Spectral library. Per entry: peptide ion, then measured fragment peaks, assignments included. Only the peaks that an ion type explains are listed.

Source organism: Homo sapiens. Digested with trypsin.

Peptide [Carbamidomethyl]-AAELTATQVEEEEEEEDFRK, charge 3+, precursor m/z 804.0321
314.166 5 AEL internal
329.143 41 b3+
329.179 4 TQV internal
339.161 4 y5-NH3++
414.232 6 a4+
442.223 26 b4+
450.279 6 y3+
525.264 14 b5-H2O+
543.271 10 b5+
565.306 5 y4+
596.293 8 b6-H2O+
694.338 9 y5+
697.344 4 b7-H2O+
715.350 3 b7+
734.800 4 y11++
823.395 10 y6+
839.849 4 y13-NH3++
898.888 7 y14++
934.410 32 y15++
952.436 5 y7+
976.418 6 y16-NH3++
984.929 53 y16++
1041.478 34 y17++
1081.475 9 y8+
1096.981 17 y18-H2O++
1105.994 100 y18++
1141.531 3 y19++
Chance of being right: 85%